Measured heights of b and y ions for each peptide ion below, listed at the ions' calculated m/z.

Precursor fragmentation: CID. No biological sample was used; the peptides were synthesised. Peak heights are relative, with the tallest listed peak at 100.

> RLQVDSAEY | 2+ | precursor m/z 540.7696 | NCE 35
182.081 30 y1
311.124 7 y2
382.161 2 y3
385.711 4 b7 2+
398.251 7 b3
450.233 48 b8 2+
469.193 4 y4
497.319 11 b4
584.220 5 y5
612.346 5 b5
683.288 5 y6
699.378 6 b6
770.416 28 b7
811.347 1 y7
899.458 100 b8
924.431 2 y8

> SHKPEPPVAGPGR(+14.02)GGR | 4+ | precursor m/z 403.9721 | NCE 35
225.098 13 b2
225.627 2 b4 2+
280.831 3 y9 3+
290.148 4 b5 2+
307.180 3 y6 2+
313.182 14 y10 3+
335.691 12 y7 2+
338.674 39 b6 2+
345.533 100 y11 3+
353.193 4 b3
371.209 59 y8 2+
385.537 9 b12 3+
387.201 12 b7 2+
388.548 19 y12 3+
420.744 26 y9 2+
436.735 19 b8 2+
450.246 1 b4
463.597 18 y14 3+
469.270 92 y10 2+
472.253 5 b9 2+
500.764 2 b10 2+
509.283 1 y15 3+
517.796 36 y11 2+
579.289 14 b5
630.844 2 y13 2+
676.341 2 b6

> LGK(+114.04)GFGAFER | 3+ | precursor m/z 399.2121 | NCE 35
171.113 4 b2
175.119 5 y1
207.129 1 b3 2+
226.119 32 y3 2+
261.637 16 y4 2+
290.148 16 y5 2+
304.162 29 y2
309.174 16 b5 2+
337.685 7 b6 2+
363.682 14 y6 2+
373.203 33 b7 2+
392.193 1 y7 2+
413.251 4 b3
446.737 5 b8 2+
451.230 100 y3
470.272 4 b4
511.259 1 b9 2+
513.262 22 y8 2+
522.267 16 y4
541.773 89 y9 2+
579.289 33 y5
617.341 19 b5
674.362 8 b6
745.399 8 b7
783.378 2 y7

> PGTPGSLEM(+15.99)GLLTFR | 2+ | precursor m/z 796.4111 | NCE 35
256.129 2 b3
322.187 2 y2
423.235 8 y3
536.319 11 y4
620.324 1 y11 2+
649.403 4 y5
668.850 100 y12 2+
706.425 8 y6
719.374 14 y13 2+
739.362 3 b8
853.460 9 y7
943.419 7 b10
982.503 12 y8
1056.503 6 b11
1095.587 5 y9
1169.587 2 b12
1182.619 7 y10
1239.640 5 y11
1336.693 13 y12

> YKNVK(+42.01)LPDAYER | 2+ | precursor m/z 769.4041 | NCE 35
292.166 11 b2
304.162 1 y2
394.737 13 b6 2+
406.208 5 b3
467.225 2 y3
505.277 11 b4
517.269 1 y8 2+
536.295 1 b9 2+
538.262 30 y4
623.825 26 y10 2+
653.289 9 y5
675.382 26 b5
682.348 2 b11 2+
687.872 7 y11 2+
750.342 100 y6
788.466 41 b6
863.426 55 y7
885.519 2 b7
1000.546 20 b8
1033.531 62 y8
1071.583 2 b9
1132.600 24 y9
1234.647 4 b10
1246.643 49 y10
1363.689 7 b11

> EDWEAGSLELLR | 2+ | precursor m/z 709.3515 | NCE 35
245.077 2 b2
288.203 11 y2
401.287 21 y3
431.156 7 b3
494.277 1 y9 2+
530.330 38 y4
560.199 15 b4
587.317 30 y10 2+
631.236 33 b5
643.414 28 y5
644.830 12 y11 2+
688.257 11 b6
730.446 26 y6
775.289 7 b7
787.467 100 y7
858.504 69 y8
888.373 12 b8
987.547 22 y9
1017.416 9 b9
1130.500 9 b10
1173.626 4 y10
1243.584 9 b11
1288.653 2 y11